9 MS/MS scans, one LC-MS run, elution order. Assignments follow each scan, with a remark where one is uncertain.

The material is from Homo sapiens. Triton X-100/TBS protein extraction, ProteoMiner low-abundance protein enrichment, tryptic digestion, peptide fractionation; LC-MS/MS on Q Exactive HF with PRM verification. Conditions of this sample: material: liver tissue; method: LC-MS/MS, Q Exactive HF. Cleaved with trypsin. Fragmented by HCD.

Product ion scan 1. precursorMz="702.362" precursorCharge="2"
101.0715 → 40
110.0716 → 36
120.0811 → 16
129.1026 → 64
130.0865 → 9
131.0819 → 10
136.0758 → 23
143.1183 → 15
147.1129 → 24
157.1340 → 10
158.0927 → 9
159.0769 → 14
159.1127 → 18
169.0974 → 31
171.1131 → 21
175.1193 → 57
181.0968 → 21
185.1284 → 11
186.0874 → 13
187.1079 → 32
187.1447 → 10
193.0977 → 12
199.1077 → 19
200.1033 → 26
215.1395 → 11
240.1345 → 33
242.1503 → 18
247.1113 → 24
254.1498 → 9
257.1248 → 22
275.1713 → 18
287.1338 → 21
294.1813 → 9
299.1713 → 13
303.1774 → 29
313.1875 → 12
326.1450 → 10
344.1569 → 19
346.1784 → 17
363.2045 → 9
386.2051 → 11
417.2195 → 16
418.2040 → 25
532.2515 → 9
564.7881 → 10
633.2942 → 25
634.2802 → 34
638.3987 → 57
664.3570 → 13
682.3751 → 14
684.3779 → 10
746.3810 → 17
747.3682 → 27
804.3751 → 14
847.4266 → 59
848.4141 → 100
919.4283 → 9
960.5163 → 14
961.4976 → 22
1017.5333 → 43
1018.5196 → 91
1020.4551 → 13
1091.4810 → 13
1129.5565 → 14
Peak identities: 175.12: y1, 303.18: y2, 418.20: y3, 634.28: y5, 747.37: y6, 848.41: y7, 961.50: y8, 1018.52: y9, 187.11: b2, 386.21: b4, 158.09: y1-NH3, 1129.56: y10-NH3, 564.79: y10-H2O(2+), 169.10: b2-H2O, 240.13: b3-H2O, 159.11: a2, 257.12: AQG internal, 287.13: SAQ internal, 299.17: QGI internal, 344.16: SAQG internal, 101.07: imm. Q
Interpretation: VSAQGITLTDN(+0.98)QR
Reliability: favoured
Other candidates: VSAQGITLTDNQ(+0.98)R (outside chance); VSAQ(+0.98)GITLTDNQR (outside chance)

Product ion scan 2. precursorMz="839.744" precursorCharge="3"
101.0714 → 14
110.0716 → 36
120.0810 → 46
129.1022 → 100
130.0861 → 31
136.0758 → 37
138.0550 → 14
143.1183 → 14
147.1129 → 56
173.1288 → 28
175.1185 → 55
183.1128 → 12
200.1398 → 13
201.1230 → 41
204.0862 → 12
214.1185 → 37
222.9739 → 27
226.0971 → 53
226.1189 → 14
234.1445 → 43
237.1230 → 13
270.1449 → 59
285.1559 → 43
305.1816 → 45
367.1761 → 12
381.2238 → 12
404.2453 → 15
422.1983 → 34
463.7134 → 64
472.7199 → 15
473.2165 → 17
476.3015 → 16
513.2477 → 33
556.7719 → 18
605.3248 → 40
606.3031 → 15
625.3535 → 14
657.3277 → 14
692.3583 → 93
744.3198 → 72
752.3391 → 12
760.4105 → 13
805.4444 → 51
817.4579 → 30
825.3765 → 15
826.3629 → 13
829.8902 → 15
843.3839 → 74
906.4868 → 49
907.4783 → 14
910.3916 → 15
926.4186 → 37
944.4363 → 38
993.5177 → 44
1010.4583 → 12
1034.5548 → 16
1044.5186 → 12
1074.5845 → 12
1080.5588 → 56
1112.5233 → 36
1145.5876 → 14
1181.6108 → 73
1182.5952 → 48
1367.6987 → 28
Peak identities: 147.11: y1, 234.14: y2, 305.18: y3, 404.25: y4, 605.32: y6, 692.36: y7, 805.44: y8, 906.49: y9, 993.52: y10, 1080.56: y11, 1181.61: y12, 1367.70: y14, 1034.55: y21(2+), 129.10: y1-H2O, 130.09: y1-NH3, 285.16: NVA internal
Interpretation: (+43.01)-M(+15.99)SGDLSSNVTVSVTSSTISSNVASK
Reliability: probable

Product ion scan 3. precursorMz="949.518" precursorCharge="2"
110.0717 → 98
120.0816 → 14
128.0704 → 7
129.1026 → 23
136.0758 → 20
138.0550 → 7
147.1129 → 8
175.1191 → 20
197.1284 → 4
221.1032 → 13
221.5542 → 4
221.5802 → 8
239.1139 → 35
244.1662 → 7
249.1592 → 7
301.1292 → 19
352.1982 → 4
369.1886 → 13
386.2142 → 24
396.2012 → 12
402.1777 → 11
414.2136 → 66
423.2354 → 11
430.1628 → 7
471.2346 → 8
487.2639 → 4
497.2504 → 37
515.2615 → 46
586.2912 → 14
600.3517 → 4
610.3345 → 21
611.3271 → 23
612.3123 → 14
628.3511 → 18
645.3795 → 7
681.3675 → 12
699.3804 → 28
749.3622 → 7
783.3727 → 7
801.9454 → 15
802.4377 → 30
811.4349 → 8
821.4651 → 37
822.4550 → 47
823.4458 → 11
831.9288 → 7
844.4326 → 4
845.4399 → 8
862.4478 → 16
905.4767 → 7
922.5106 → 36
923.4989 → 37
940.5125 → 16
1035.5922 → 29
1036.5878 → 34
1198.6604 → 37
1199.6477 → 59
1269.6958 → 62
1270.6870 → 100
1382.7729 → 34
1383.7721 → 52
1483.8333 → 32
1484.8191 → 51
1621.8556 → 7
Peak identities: 175.12: y1, 386.21: y3, 611.33: y5, 821.47: y7, 922.51: y8, 1035.59: y9, 1198.66: y10, 1269.70: y11, 1382.77: y12, 1483.83: y13, 414.21: b3, 515.26: b4, 628.35: b5, 699.38: b6, 862.45: b7, 1383.77: b12, 369.19: y3-NH3, 905.48: y8-NH3, 801.95: y14-H2O(2+), 802.44: y14-NH3(2+), 396.20: b3-H2O, 497.25: b4-H2O, 610.33: b5-H2O, 681.37: b6-H2O, 844.43: b7-H2O, 249.16: a2, 487.26: a4, 600.35: a5, 940.51: parent-NH3(2+), 221.10: HT-H2O internal, 239.11: HT internal, 301.13: YH internal, 352.20: HTI internal, 402.18: YHT internal, 423.24: HTIA internal, 110.07: imm. H, 136.08: imm. Y, 845.44: b7-H2O+i, 1036.59: y9+i
Interpretation: IYHTIAYLTPLPQPNR isolated at M+1
Reliability: probable

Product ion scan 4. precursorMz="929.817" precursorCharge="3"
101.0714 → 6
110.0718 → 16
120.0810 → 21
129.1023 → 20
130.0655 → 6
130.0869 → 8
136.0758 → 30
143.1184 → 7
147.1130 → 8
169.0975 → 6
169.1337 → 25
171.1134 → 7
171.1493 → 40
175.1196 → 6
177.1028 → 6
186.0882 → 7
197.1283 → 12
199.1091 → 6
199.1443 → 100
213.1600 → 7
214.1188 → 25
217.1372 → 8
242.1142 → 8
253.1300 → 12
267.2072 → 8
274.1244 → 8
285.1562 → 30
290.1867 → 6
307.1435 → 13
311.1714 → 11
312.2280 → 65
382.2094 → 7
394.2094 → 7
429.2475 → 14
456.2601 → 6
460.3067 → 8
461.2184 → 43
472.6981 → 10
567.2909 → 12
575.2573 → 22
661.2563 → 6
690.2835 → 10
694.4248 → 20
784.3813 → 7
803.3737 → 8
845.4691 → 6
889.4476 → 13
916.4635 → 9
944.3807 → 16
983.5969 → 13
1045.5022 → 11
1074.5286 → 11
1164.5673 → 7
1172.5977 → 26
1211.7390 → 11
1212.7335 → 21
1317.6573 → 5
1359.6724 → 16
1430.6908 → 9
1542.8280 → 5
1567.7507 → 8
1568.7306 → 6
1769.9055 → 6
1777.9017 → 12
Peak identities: 147.11: y1, 307.14: y2, 461.22: y4, 575.26: y5, 690.28: y6, 803.37: y7, 916.46: y8, 1045.50: y9, 1359.67: y12, 1430.69: y13, 1567.75: y14, 784.38: y14(2+), 1777.90: y16, 889.45: y16(2+), 1074.53: y20(2+), 1172.60: y22(2+), 199.14: b2, 312.23: b3, 129.10: y1-H2O, 130.09: y1-NH3, 171.15: a2, 169.13: PV-CO internal, 186.09: NA internal, 197.13: PV internal, 213.16: VL internal, 214.12: VN internal, 285.16: VNA internal, 311.17: PVN internal, 382.21: PVNA internal, 567.29: PVNAGQ internal, 101.07: imm. Q, 110.07: imm. H
Interpretation: VVLMPVNAGQPLHASNIELLDNPGC(+57.02)K isolated at M+1
Reliability: probable

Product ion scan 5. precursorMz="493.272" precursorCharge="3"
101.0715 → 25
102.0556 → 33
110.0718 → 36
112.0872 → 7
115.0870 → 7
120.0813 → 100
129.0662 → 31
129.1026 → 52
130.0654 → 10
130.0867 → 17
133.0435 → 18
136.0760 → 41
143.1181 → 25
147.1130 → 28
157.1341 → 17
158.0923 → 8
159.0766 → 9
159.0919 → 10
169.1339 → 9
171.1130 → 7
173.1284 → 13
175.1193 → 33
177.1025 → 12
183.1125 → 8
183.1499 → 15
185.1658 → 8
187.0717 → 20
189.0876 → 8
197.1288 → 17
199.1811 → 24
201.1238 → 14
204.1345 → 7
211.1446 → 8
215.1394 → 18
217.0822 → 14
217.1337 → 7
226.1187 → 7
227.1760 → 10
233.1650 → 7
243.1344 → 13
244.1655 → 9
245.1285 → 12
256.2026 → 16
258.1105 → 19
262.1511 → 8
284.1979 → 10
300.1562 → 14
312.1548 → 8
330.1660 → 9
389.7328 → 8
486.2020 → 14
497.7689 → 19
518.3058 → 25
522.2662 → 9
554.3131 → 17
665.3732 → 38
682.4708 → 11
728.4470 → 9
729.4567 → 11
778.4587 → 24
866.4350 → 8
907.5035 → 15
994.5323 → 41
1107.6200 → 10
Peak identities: 147.11: y1, 518.31: y4, 665.37: y5, 778.46: y6, 389.73: y6(2+), 907.50: y7, 994.53: y8, 497.77: y8(2+), 1107.62: y9, 554.31: y9(2+), 129.07: b2, 258.11: b3, 129.10: y1-H2O, 130.09: y1-NH3, 101.07: a2, 300.16: GQ(+0.98)L internal, 312.15: LSE-H2O internal, 330.17: LSE internal, 102.06: imm. E, 112.09: imm. R-NH3, 120.08: imm. F
Interpretation: AGQ(+0.98)LLSELFTNRK
Reliability: favoured
Other candidates: AGQ(+0.98)LISELFTNRK (outside chance)

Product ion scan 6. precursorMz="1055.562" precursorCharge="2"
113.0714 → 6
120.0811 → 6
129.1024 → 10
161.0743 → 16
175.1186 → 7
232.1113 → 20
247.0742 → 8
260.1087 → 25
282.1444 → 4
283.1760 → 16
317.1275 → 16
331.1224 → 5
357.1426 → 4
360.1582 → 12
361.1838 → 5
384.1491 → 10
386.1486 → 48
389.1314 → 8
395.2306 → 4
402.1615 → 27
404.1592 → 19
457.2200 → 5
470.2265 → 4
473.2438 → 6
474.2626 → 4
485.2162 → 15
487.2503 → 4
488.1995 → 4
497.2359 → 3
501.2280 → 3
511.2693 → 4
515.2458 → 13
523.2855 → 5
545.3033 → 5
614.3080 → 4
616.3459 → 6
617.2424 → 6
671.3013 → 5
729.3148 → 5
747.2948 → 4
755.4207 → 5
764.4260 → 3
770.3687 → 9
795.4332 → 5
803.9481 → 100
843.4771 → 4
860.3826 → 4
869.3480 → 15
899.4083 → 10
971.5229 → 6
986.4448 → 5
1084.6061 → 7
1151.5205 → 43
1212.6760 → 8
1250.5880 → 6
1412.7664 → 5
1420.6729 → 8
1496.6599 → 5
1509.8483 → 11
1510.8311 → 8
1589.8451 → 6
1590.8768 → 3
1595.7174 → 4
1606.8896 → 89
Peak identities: 175.12: y1, 361.18: y3, 474.26: y4, 545.30: y5, 616.35: y6, 843.48: y8, 971.52: y9, 1084.61: y10, 1212.68: y11, 1412.77: y13, 1509.85: y14, 755.42: y14(2+), 1606.89: y15, 803.95: y15(2+), 1589.85: y15-NH3, 795.43: y15-NH3(2+), 1250.59: b12-NH3, 282.14: PPS internal, 395.23: PPSL internal, 523.29: PPSLQ internal
Interpretation: (+42.01)-M(+15.99)AGSVPPSLQLQNLAALGER
Reliability: probable

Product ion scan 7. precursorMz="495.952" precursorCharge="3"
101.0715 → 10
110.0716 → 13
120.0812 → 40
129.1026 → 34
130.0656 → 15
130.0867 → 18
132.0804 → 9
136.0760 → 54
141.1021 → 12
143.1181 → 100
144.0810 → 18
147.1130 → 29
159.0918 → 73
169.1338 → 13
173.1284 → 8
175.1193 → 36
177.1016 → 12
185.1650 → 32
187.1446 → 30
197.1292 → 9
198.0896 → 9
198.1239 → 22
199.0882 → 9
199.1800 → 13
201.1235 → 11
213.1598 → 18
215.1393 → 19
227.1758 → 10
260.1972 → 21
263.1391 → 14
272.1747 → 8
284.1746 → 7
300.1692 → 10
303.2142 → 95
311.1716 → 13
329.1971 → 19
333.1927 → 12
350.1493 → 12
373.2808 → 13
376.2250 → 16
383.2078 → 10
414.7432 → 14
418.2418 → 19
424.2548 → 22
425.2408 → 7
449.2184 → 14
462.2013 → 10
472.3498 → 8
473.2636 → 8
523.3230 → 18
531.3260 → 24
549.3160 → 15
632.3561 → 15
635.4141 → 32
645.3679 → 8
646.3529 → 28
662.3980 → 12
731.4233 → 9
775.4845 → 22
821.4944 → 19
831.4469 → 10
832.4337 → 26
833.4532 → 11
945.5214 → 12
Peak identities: 175.12: y1, 303.21: y2, 418.24: y3, 531.33: y4, 646.35: y5, 832.43: y6, 945.52: y7, 473.26: y7(2+), 198.09: b2-H2O, 311.17: b3-H2O, 424.25: b4-H2O, 425.24: b4-NH3, 523.32: b5-H2O, 101.07: a1, 159.09: imm. W
Interpretation: QSILVLWDIN(+0.98)KR
Reliability: secure

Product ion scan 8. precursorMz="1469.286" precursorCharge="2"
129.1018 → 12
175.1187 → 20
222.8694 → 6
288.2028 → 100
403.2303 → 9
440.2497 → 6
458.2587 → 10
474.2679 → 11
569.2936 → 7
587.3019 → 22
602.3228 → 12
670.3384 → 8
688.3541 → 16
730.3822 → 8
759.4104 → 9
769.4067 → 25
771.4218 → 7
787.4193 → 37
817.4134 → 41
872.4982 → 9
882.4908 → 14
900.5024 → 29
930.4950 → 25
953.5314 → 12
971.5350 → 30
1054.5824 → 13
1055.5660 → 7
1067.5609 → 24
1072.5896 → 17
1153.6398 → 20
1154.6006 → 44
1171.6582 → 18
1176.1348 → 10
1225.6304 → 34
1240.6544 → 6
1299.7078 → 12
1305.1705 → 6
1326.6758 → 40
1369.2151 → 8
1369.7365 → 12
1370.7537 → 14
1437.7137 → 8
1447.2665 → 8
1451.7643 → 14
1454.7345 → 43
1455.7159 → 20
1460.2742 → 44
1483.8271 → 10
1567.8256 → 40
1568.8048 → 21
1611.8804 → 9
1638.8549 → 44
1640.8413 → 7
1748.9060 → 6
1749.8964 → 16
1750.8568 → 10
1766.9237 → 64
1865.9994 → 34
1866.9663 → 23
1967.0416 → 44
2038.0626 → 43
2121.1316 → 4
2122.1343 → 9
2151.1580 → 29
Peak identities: 175.12: y1, 288.20: y2, 403.23: y3, 474.27: y4, 602.32: y5, 730.38: y6, 817.41: y7, 930.50: y8, 1067.56: y9, 1154.60: y10, 1225.63: y11, 1326.68: y12, 1454.73: y13, 1567.83: y14, 1638.85: y15, 1766.92: y16, 1866.00: y17, 1967.04: y18, 2038.06: y19, 2151.16: y20, 1176.13: y22(2+), 1240.65: y23(2+), 1305.17: y24(2+), 1369.22: y25(2+), 458.26: b4, 587.30: b5, 688.35: b6, 787.42: b7, 900.50: b8, 971.54: b9, 1072.59: b10, 1171.66: b11, 1299.71: b12, 1370.75: b13, 1483.83: b14, 1611.88: b15, 2121.13: b20, 1437.71: y13-NH3, 1748.91: y16-H2O, 1749.90: y16-NH3, 440.25: b4-H2O, 569.29: b5-H2O, 670.34: b6-H2O, 769.41: b7-H2O, 882.49: b8-H2O, 953.53: b9-H2O, 1054.58: b10-H2O, 1055.57: b10-NH3, 1153.64: b11-H2O, 1460.27: parent-H2O(2+), 2122.13: b20+i
Interpretation: LSKEETVLATVQALQTASHLSQQADLR
Reliability: secure

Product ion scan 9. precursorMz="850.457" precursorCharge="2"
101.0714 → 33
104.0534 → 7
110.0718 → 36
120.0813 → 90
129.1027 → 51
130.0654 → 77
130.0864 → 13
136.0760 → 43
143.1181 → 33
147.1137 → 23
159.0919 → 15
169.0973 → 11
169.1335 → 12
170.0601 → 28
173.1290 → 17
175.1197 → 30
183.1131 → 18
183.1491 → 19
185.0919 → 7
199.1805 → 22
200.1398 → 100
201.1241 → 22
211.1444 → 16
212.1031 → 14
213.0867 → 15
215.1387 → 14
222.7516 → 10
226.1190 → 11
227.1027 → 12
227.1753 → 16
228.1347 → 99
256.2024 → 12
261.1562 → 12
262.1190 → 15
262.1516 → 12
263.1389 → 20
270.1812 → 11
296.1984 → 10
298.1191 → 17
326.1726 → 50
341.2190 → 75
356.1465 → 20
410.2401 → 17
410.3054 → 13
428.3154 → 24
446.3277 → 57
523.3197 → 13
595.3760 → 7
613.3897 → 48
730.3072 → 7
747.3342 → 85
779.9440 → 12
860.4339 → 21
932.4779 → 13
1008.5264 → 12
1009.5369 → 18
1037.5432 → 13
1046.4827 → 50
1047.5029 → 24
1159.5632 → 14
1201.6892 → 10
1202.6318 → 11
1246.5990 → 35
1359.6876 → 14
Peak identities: 147.11: y1, 261.16: y2, 747.33: y6, 1046.48: y9, 1159.56: y10, 1246.60: y11, 1359.69: y12, 228.13: b2, 341.22: b3, 129.10: y1-H2O, 130.09: y1-NH3, 730.31: y6-NH3, 523.32: b5-H2O, 200.14: a2, 356.15: PQ(+0.98)E internal, 104.05: imm. M
Interpretation: NILLSIGELPQ(+0.98)EMNK
Reliability: favoured
Other candidates: NILLSIGELPQEMN(+0.98)K (outside chance)